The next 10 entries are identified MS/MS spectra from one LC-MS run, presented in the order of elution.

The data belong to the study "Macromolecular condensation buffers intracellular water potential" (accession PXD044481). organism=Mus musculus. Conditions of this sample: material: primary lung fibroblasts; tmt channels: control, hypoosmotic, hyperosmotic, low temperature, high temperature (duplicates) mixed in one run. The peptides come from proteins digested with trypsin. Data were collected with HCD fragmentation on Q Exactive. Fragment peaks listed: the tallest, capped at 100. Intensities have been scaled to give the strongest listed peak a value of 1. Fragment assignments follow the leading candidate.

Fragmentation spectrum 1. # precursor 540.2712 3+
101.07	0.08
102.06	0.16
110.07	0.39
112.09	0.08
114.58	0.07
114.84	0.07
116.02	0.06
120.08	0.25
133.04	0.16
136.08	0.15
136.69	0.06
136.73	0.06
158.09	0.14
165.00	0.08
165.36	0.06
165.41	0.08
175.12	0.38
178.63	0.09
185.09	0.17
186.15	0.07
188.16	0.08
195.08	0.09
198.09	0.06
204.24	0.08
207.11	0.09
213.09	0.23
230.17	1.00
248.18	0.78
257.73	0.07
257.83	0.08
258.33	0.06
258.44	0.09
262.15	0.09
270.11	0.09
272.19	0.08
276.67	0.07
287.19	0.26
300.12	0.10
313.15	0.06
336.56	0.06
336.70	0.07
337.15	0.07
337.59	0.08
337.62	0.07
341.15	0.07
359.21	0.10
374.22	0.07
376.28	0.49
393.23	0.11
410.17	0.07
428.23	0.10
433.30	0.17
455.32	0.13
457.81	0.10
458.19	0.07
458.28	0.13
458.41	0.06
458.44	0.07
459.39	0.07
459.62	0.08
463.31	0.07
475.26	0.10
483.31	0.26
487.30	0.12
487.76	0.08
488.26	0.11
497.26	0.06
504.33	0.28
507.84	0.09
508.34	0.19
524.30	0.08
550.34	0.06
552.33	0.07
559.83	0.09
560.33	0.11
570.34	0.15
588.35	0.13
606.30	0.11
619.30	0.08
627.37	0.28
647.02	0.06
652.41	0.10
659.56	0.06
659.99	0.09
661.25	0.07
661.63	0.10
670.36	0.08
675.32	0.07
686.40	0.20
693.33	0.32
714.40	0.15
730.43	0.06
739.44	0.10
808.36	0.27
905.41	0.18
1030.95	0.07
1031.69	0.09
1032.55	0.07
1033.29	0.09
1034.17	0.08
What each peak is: 175.12 is y1; 262.15 is y2; 475.26 is y4; 606.30 is y5; 693.33 is y6; 808.36 is y7; 905.41 is y8; 287.19 is b1; 483.31 is b3; 570.34 is b4; 627.37 is b5; 714.40 is b6; 158.09 is y1-NH3; 675.32 is y6-H2O; 552.33 is b4-H2O; 455.32 is a3; 686.40 is a6; 300.12 is internal SPD; 112.09 is imm(R-NH3); 230.17 is whole tag
Plausible peptides:
1. (+229.16)-GPVSGSPDSMNVSR | 99%
Molecular formula: C63[13C]4H112N19[15N]O24S
Error: -4.1 ppm
Share of listed intensity explained: 33%
Taxon: Mus musculus

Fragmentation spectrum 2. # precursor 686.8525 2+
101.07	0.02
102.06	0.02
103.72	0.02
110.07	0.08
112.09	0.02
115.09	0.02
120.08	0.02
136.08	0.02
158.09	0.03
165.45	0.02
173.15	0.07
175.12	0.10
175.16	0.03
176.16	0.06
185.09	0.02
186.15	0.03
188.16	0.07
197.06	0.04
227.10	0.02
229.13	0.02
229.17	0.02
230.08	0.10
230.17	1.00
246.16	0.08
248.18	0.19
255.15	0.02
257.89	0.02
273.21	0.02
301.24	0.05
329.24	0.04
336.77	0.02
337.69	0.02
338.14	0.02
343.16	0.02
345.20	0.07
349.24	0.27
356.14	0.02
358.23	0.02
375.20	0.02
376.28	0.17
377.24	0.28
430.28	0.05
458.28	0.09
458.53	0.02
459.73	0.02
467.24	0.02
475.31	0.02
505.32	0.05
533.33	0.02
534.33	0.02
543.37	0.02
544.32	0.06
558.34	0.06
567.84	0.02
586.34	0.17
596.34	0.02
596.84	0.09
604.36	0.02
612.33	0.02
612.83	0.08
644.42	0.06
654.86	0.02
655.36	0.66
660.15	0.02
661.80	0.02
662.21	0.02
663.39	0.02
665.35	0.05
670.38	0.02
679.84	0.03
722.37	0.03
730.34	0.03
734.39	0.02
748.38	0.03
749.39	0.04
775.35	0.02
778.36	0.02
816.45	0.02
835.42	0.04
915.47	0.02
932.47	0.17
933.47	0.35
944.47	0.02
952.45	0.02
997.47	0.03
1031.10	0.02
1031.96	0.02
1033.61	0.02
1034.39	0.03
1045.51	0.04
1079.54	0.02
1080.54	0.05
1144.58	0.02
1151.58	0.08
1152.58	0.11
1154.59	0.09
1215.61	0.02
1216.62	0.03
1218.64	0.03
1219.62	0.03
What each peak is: 376.28 is y1; 505.32 is y2; 665.35 is y3; 377.24 is b1; 748.38 is y4-CH4SO; 835.42 is y5-CH4SO; 932.47 is y6-CH4SO; 349.24 is a1; 533.33 is a3; 654.86 is precursor-CH4SO^2; 102.06 is imm(E); 120.08 is imm(F); 230.17 is whole tag
Plausible peptides:
1. (+229.16)-FPSM(+15.99)C(+57.02)EK(+229.16) | 90%
Molecular formula: C54[13C]8H99N11[15N]2O17S2
Error: -2.0 ppm
Share of listed intensity explained: 33%
Probably mixed in: (+229.16)-VTLTPEEEAR, 2+, precursor 687.38. Ions: 175.12 is y1; 246.16 is y2; 375.20 is y3; 430.28 is b2; 543.37 is b3; 644.42 is b4; 730.34 is y6; 944.47 is y8; 1045.51 is y9

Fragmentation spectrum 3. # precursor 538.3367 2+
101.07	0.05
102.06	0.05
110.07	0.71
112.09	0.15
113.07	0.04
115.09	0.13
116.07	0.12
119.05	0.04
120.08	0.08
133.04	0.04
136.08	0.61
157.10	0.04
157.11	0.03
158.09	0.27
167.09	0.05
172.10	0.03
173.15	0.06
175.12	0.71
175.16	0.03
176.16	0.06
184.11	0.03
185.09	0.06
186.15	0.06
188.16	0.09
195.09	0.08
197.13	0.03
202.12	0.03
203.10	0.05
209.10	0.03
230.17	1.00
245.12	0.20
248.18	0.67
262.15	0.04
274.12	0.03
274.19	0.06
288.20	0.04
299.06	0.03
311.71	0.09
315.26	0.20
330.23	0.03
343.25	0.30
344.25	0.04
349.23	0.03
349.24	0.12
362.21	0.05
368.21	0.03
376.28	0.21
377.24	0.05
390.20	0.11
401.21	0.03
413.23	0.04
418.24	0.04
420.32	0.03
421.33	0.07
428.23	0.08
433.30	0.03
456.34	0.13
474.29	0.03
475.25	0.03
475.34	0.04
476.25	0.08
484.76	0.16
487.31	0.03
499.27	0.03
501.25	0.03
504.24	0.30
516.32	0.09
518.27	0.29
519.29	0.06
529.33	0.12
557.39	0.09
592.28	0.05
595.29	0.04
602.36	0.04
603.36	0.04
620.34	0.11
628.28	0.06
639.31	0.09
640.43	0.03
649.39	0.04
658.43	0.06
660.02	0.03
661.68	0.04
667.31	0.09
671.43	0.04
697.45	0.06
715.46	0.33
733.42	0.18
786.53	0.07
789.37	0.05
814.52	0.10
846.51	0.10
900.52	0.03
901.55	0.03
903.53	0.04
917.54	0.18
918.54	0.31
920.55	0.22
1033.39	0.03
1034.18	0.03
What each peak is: 175.12 is y1; 262.15 is y2; 418.24 is y4; 519.29 is y5; 620.34 is y6; 733.42 is y7; 343.25 is b1; 456.34 is b2; 557.39 is b3; 658.43 is b4; 715.46 is b5; 814.52 is b6; 901.55 is b7; 157.11 is y1-H2O; 158.09 is y1-NH3; 245.12 is y2-NH3; 401.21 is y4-NH3; 640.43 is b4-H2O; 697.45 is b5-H2O; 315.26 is a1; 786.53 is a6; 529.33 is precursor-H2O^2; 112.09 is imm(R-NH3); 230.17 is whole tag
Plausible peptides:
1. (+229.16)-LLTTGVSR | 99%
Molecular formula: C44[13C]4H87N12[15N]O14
Error: -1.1 ppm
Share of listed intensity explained: 38%
Taxon: Mus musculus

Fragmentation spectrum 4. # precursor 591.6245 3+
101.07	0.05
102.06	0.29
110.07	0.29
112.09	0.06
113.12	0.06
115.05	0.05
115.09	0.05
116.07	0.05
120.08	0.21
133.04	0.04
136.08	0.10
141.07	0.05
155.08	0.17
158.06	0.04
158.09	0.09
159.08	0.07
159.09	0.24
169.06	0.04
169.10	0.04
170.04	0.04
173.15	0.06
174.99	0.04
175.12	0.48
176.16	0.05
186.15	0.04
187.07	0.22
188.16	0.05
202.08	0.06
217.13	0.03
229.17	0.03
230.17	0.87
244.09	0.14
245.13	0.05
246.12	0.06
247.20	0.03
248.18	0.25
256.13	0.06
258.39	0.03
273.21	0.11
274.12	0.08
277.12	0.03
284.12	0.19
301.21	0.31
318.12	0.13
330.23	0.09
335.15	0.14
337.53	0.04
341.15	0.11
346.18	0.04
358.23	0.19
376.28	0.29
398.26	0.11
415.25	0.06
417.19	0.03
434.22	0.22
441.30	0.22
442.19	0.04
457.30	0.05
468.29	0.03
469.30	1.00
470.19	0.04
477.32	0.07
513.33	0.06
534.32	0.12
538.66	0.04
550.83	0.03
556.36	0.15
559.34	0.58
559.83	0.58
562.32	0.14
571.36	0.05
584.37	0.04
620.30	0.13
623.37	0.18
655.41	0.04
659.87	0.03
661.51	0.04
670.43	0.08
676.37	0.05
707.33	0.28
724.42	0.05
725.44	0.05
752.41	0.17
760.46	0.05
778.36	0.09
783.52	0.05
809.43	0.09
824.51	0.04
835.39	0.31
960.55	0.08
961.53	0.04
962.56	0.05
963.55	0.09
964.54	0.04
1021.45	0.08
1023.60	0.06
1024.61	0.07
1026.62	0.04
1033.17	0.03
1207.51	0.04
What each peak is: 175.12 is y1; 335.15 is y2; 434.22 is y3; 620.30 is y4; 707.33 is y5; 778.36 is y6; 835.39 is y7; 1021.45 is y9; 1207.51 is y11; 301.21 is b1; 398.26 is b2; 469.30 is b3; 623.37 is b5; 752.41 is b6; 809.43 is b7; 158.09 is y1-NH3; 318.12 is y2-NH3; 417.19 is y3-NH3; 273.21 is a1; 441.30 is a3; 724.42 is a6; 244.09 is internal GEG; 284.12 is internal PGE; 341.15 is internal PGEG; 470.19 is internal PGEGE; 102.06 is imm(E); 112.09 is imm(R-NH3); 133.04 is imm(C(cam)); 159.09 is imm(W); 230.17 is whole tag
Plausible peptides:
1. (+229.16)-APAPGEGEGASWVC(+57.02)R | 99%
Molecular formula: C73[13C]4H118N21[15N]O24S
Error: +0.1 ppm
Share of listed intensity explained: 50%
Taxon: Mus musculus

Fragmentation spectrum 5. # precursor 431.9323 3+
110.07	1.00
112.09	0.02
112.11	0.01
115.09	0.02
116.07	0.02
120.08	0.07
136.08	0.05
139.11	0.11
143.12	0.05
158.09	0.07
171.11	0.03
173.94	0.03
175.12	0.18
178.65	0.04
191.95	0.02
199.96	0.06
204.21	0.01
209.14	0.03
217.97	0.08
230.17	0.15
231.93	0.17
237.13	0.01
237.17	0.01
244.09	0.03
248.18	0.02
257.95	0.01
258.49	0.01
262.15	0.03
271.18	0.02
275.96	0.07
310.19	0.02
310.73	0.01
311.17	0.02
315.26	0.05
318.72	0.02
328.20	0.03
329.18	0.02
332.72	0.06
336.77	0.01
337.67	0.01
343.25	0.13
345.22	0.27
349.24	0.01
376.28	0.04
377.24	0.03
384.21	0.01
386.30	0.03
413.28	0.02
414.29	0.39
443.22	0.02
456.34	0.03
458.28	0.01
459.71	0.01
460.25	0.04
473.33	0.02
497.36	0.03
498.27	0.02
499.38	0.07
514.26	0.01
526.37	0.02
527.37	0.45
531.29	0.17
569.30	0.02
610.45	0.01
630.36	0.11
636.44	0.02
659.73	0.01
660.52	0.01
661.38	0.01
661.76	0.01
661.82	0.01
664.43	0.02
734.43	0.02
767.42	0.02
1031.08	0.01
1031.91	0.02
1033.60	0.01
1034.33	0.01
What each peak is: 175.12 is y1; 345.22 is y3; 460.25 is y4; 531.29 is y5; 630.36 is y6; 767.42 is y7; 384.21 is y7^2; 343.25 is b1; 414.29 is b2; 527.37 is b3; 664.43 is b4; 332.72 is b4^2; 158.09 is y1-NH3; 271.18 is y2-NH3; 328.20 is y3-NH3; 443.22 is y4-NH3; 514.26 is y5-NH3; 315.26 is a1; 386.30 is a2; 499.38 is a3; 636.44 is a4; 143.12 is internal VA-CO; 171.11 is internal VA; 209.14 is internal HV-CO; 237.13 is internal HV; 244.09 is internal ADG; 110.07 is imm(H); 112.09 is imm(R-NH3); 230.17 is whole tag
Plausible peptides:
1. (+229.16)-IALHVADGLR | 99%
Molecular formula: C55[13C]4H101N16[15N]O15
Error: -1.3 ppm
Share of listed intensity explained: 72%
Taxon: Mus musculus

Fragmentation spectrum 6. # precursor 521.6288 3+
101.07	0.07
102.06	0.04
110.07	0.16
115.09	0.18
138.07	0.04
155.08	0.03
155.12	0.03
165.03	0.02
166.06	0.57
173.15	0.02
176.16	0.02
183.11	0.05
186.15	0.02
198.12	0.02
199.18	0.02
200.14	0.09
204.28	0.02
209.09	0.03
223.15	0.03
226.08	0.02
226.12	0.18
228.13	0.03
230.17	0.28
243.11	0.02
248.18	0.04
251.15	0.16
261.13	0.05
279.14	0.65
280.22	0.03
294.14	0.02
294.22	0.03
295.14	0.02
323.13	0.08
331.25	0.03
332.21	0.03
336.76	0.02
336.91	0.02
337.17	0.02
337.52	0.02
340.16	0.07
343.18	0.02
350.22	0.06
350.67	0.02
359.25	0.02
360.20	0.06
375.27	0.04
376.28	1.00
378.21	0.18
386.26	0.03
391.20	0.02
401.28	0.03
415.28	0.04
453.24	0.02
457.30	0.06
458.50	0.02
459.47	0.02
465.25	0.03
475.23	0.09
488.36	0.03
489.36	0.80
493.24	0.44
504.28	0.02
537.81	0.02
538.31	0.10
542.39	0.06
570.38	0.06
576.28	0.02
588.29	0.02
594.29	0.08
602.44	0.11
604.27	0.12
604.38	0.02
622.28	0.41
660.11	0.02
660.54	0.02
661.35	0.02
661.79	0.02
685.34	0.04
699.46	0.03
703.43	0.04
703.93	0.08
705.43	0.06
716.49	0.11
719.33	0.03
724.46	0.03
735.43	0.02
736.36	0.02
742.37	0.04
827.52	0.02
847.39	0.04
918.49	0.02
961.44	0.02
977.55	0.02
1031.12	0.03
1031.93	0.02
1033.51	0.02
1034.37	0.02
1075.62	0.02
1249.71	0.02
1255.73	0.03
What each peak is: 588.29 is y5; 685.34 is y6; 343.18 is y6^2; 742.37 is y7; 457.30 is b3; 570.38 is b4; 724.46 is b6; 542.39 is a4; 230.17 is whole tag
Plausible peptides:
1. (+229.16)-LGGLPGPGPMANPR | 90%
Molecular formula: C66[13C]4H116N19[15N]O18S
Error: +2.8 ppm
Share of listed intensity explained: 7%
Taxon: Mus musculus
Probably mixed in: (+229.16)-K(+229.16)LEMDLK(+229.16), 3+, precursor 522.00. Ions: 376.28 is y1; 489.36 is y2; 604.38 is y3; 735.43 is y4; 977.55 is y6; 1075.62 is b5

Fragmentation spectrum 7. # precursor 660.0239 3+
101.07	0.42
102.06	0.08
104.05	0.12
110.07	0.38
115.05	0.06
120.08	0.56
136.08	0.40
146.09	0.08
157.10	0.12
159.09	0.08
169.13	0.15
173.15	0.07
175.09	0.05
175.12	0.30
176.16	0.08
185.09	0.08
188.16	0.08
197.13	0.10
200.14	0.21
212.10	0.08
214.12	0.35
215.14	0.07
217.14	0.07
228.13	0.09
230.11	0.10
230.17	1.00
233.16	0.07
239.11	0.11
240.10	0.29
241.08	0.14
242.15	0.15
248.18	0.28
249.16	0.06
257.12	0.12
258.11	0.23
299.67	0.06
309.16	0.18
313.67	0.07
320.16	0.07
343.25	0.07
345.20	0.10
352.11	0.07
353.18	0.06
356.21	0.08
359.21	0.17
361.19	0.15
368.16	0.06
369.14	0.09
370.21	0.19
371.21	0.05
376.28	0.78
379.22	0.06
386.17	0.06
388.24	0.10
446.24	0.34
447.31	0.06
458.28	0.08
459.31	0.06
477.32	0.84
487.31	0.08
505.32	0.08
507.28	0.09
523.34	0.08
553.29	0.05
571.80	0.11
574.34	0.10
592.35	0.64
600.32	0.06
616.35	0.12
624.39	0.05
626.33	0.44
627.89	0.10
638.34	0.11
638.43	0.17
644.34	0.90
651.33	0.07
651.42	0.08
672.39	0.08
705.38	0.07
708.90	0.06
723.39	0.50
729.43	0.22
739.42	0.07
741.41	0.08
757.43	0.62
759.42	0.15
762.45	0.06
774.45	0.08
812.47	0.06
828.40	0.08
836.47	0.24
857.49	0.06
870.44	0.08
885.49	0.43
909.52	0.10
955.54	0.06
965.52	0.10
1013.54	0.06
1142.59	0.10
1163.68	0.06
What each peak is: 376.28 is y1; 477.32 is y2; 592.35 is y3; 723.39 is y4; 836.47 is y5; 965.52 is y6; 359.21 is b1; 446.24 is b2; 644.34 is b4; 757.43 is b5; 885.49 is b6; 1013.54 is b7; 1142.59 is b8; 459.31 is y2-H2O; 574.34 is y3-H2O; 705.38 is y4-H2O; 626.33 is b4-H2O; 739.42 is b5-H2O; 616.35 is a4; 729.43 is a5; 857.49 is a6; 368.16 is internal QQE-H2O; 386.17 is internal QQE; 101.07 is imm(Q); 102.06 is imm(E); 104.05 is imm(M); 230.17 is whole tag
Plausible peptides:
1. (+229.16)-ESPTLQQELMDTK(+229.16) | 99%
Molecular formula: C79[13C]8H146N18[15N]2O29S
Error: +0.2 ppm
Share of listed intensity explained: 50%
Taxon: Mus musculus
Probably mixed in: (+229.16)-ASVGQSPVLPSTTFK(+229.16), 3+, precursor 659.72. Ions: 388.24 is b2; 487.31 is b3; 523.34 is y2; 624.39 is y3; 672.39 is b5; 759.42 is b6; 812.47 is y5; 909.52 is y6; 955.54 is b8

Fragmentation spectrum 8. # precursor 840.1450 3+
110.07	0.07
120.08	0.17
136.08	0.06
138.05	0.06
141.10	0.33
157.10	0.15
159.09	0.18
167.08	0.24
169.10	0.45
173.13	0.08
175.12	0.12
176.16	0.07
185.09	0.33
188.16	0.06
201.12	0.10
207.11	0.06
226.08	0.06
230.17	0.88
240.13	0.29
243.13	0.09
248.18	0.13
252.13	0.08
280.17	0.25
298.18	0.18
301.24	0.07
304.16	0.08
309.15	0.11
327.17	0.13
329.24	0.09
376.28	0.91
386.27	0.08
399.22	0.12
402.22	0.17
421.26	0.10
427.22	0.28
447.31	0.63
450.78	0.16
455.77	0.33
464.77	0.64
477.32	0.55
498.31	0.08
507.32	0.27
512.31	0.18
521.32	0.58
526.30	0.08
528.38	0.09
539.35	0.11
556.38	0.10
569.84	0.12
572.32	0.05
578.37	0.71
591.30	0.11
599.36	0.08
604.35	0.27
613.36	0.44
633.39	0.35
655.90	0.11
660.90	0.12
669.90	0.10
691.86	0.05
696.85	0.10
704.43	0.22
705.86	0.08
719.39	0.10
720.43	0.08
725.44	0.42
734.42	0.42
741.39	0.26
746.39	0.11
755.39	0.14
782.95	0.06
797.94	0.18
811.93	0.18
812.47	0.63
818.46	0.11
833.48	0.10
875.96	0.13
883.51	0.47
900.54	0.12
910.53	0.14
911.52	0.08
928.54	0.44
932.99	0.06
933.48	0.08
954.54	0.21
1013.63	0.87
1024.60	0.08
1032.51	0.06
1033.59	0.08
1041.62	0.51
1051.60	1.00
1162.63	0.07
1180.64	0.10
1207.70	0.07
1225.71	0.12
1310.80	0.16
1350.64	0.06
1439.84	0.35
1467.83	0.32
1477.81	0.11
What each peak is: 376.28 is y1; 477.32 is y2; 578.37 is y3; 725.44 is y4; 812.47 is y5; 883.51 is y6; 954.54 is y7; 1051.60 is y8; 526.30 is y8^2; 1180.64 is y9; 1477.81 is y12; 386.27 is b1; 556.38 is b3; 421.26 is b6^2; 928.54 is b7; 464.77 is b7^2; 1041.62 is b8; 521.32 is b8^2; 569.84 is b9^2; 1225.71 is b10; 613.36 is b10^2; 669.90 is b11^2; 1467.83 is b12; 734.42 is b12^2; 782.95 is b13^2; 818.46 is b14^2; 1033.59 is y8-H2O; 1162.63 is y9-H2O; 539.35 is b3-NH3; 910.53 is b7-H2O; 911.52 is b7-NH3; 455.77 is b7-H2O^2; 1024.60 is b8-NH3; 512.31 is b8-H2O^2; 1207.70 is b10-H2O; 604.35 is b10-H2O^2; 660.90 is b11-H2O^2; 528.38 is a3; 900.54 is a7; 1013.63 is a8; 1439.84 is a12; 141.10 is internal PA-CO; 157.10 is internal PS-CO; 167.08 is internal PS-H2O; 169.10 is internal PA; 173.13 is internal SI-CO; 185.09 is internal PS; 201.12 is internal SI; 240.13 is internal PAA; 243.13 is internal LE; 280.17 is internal IPS-H2O; 298.18 is internal IPS; 327.17 is internal PAAS; 399.22 is internal IPST; 427.22 is internal PSLE; 120.08 is imm(F); 230.17 is whole tag
Plausible peptides:
1. (+229.16)-RGIPSTSIPSLEPAASFTTK(+229.16) | 99%
Molecular formula: C107[13C]8H190N26[15N]2O34
Error: -3.0 ppm
Share of listed intensity explained: 75%
Taxon: Mus musculus

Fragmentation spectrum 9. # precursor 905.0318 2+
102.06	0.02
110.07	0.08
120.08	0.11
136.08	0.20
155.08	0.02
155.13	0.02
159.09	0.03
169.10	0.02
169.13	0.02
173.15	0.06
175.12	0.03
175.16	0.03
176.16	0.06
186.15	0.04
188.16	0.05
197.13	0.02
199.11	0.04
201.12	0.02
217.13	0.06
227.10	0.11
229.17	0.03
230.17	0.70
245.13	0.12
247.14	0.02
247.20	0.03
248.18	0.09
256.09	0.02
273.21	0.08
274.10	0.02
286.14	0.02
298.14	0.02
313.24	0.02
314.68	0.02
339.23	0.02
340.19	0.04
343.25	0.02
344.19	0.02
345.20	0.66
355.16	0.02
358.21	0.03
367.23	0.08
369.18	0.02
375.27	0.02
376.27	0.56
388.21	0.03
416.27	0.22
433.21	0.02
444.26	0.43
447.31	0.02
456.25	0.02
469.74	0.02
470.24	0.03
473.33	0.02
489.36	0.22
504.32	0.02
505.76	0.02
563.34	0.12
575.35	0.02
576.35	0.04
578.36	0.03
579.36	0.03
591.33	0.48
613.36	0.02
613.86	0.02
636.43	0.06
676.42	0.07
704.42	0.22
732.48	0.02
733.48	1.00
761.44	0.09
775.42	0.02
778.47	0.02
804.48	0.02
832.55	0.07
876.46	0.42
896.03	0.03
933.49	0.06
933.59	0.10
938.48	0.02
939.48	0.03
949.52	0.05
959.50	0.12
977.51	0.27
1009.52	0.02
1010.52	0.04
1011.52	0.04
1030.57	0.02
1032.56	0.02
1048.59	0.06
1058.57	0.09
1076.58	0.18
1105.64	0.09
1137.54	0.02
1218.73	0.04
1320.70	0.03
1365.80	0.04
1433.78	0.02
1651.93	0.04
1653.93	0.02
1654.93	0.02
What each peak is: 376.27 is y1; 489.36 is y2; 636.43 is y3; 733.48 is y4; 832.55 is y5; 933.59 is y6; 1105.64 is y8; 1218.73 is y9; 1365.80 is y10; 345.20 is b1; 444.26 is b2; 591.33 is b3; 704.42 is b4; 761.44 is b5; 876.46 is b6; 977.51 is b7; 1076.58 is b8; 1320.70 is b10; 1433.78 is b11; 959.50 is b7-H2O; 1058.57 is b8-H2O; 416.27 is a2; 563.34 is a3; 676.42 is a4; 949.52 is a7; 1048.59 is a8; 896.03 is precursor-H2O^2; 169.13 is internal VP-CO; 197.13 is internal VP; 201.12 is internal TV; 217.13 is internal PF-CO; 245.13 is internal PF; 247.14 is internal VF; 256.09 is internal GDT-H2O; 274.10 is internal GDT; 286.14 is internal LGD; 344.19 is internal VPF; 358.21 is internal PFI; 433.21 is internal FLGD; 120.08 is imm(F); 230.17 is whole tag
Plausible peptides:
1. (+229.16)-DVFLGDTVPFIK(+229.16) | 99%
Molecular formula: C81[13C]8H139N15[15N]2O22
Error: +0.0 ppm
Share of listed intensity explained: 77%
Taxon: Mus musculus

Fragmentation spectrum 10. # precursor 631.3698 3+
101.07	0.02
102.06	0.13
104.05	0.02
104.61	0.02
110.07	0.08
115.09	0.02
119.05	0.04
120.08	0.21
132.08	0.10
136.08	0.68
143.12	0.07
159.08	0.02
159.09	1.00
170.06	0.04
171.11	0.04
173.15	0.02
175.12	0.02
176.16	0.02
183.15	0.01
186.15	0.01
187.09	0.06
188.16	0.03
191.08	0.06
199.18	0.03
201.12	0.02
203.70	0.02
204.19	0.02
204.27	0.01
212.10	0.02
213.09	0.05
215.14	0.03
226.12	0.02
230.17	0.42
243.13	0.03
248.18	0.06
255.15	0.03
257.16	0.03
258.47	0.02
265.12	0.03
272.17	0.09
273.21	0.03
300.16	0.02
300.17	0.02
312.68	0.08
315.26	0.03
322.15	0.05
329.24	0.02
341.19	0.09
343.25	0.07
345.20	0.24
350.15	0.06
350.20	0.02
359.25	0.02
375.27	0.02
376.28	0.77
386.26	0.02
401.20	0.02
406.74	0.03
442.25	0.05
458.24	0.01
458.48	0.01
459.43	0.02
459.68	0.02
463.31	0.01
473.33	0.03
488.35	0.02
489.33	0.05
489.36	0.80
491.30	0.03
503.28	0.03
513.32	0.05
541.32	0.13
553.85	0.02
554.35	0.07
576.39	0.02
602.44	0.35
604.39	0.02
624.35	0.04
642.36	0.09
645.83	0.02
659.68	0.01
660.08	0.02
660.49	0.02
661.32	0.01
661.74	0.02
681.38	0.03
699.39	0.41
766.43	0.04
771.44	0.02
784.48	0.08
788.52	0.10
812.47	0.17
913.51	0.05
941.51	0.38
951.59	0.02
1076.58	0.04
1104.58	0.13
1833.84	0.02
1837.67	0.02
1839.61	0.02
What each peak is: 376.28 is y1; 489.36 is y2; 602.44 is y3; 788.52 is y4; 951.59 is y5; 345.20 is b1; 442.25 is b2; 541.32 is b3; 642.36 is b4; 699.39 is b5; 812.47 is b6; 941.51 is b7; 1104.58 is b8; 359.25 is y1-NH3; 624.35 is b4-H2O; 681.38 is b5-H2O; 513.32 is a3; 784.48 is a6; 913.51 is a7; 1076.58 is a8; 143.12 is internal GI-CO; 171.11 is internal GI; 201.12 is internal VT; 215.14 is internal IE-CO; 243.13 is internal IE; 272.17 is internal WI-CO; 300.16 is internal GIE; 300.17 is internal WI; 322.15 is internal YW-CO; 350.15 is internal YW; 401.20 is internal TGIE; 102.06 is imm(E); 136.08 is imm(Y); 159.09 is imm(W); 230.17 is whole tag
Plausible peptides:
1. (+229.16)-DPVTGIEYWIIK(+229.16) | 99%
Molecular formula: C85[13C]8H144N16[15N]2O23
Error: +0.8 ppm
Share of listed intensity explained: 76%
Taxon: Mus musculus